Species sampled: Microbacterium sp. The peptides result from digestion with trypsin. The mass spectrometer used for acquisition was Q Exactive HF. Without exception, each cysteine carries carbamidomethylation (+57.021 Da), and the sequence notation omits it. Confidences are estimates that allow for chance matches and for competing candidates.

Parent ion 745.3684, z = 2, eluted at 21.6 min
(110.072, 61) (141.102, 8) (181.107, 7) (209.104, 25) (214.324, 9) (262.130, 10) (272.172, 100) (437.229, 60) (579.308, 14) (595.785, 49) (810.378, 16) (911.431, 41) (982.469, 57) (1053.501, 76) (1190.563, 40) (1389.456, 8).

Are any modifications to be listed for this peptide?
No.

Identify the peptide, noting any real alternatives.
LWHAATHNGTEPR, secure

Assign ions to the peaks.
{"110.072": "immonium H", "181.107": "internal HA-CO", "209.104": "internal HA", "272.172": "y2", "437.229": "b3", "579.308": "b5", "595.785": "y11++", "810.378": "y7", "911.431": "y8", "982.469": "y9", "1053.501": "y10", "1190.563": "y11"}

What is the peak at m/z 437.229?
m/z 437.229 is b3: the first 3 residues (LWH), charge 1+.

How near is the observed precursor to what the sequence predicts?
Calculated m/z 745.3684 implies an error of 0.0 ppm.

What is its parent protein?
Uncharacterized protein (NMQ05_08205, A0ACD4BA74, Microbacterium maritypicum), residues 177 to 189; it is shared, with other genes numbering 1.

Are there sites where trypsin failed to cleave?
No.